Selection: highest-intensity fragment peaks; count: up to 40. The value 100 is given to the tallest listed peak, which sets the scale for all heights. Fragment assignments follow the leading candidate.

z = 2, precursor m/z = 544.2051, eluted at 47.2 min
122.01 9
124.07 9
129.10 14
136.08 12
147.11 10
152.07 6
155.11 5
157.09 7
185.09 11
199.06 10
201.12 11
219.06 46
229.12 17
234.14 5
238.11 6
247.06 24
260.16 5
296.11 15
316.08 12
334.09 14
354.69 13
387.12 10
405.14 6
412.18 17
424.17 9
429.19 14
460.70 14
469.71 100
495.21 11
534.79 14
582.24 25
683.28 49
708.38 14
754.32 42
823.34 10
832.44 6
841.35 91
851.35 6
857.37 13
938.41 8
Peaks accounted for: y1 (147.11), y2 (296.11), y3 (424.17), y4 (495.21), y5 (582.24), y6 (683.28), y7 (754.32), y8 (841.35), y9 (938.41), y9(2+) (469.71), b2 (247.06), b3 (334.09), y8-H2O (823.34), y8-H2O(2+) (412.18), y9-H2O(2+) (460.70), b3-H2O (316.08), b4-H2O (387.12), a1 (122.01), a2 (219.06)
Possible sequences:
1. C[Methylthio]PSATSAQC[Methylthio]K - confident
Monoisotopic mass: 1086.3966 Da; Precursor error: -0.9 ppm; Share of listed intensity explained: 72%; Cleavages seen: 9 of 9; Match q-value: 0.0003; Organism: Heligmosomoides polygyrus; Observed mass: 1086.396 Da; Order not shown by the fragments: none

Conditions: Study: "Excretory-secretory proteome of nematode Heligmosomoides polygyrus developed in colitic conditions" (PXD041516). Organism: Heligmosomoides polygyrus bakeri. Experimental condition: material: excretory-secretory products; time: L4 stage (6 days post infection). Proteins were digested with trypsin. Acquisition instrument: LTQ Orbitrap Elite.